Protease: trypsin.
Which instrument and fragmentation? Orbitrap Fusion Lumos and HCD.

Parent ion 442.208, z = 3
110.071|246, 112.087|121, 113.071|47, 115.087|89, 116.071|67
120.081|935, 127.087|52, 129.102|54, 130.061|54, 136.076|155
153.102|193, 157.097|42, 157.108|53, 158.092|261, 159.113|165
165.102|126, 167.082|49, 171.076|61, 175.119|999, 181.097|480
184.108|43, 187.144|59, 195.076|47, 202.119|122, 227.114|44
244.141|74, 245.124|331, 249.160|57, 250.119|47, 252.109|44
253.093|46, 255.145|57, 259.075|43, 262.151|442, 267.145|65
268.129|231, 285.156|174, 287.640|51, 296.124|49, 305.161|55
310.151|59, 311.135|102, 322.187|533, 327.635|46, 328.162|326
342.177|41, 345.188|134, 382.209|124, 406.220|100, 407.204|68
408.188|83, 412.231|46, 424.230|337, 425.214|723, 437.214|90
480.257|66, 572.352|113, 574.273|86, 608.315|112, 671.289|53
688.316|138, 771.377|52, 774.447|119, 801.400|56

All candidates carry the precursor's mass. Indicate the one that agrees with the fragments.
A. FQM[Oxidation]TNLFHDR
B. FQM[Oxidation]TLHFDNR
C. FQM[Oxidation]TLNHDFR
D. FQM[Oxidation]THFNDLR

Choice C (FQM[Oxidation]TLNHDFR). b and y ions that find a matching peak: 4 for A, 3 for B, 7 for C and 3 for D.

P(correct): 0.99
Identified fragments:
* 110.071 = H immonium
* 112.087 = R-NH3 immonium
* 120.081 = F immonium
* 157.108 = y1-H2O
* 158.092 = y1-NH3
* 175.119 = y1
* 287.640 = y4²⁺
* 305.161 = y2-NH3
* 322.187 = y2
* 437.214 = y3
* 574.273 = y4
* 671.289 = y5-NH3
* 688.316 = y5
* 801.400 = y6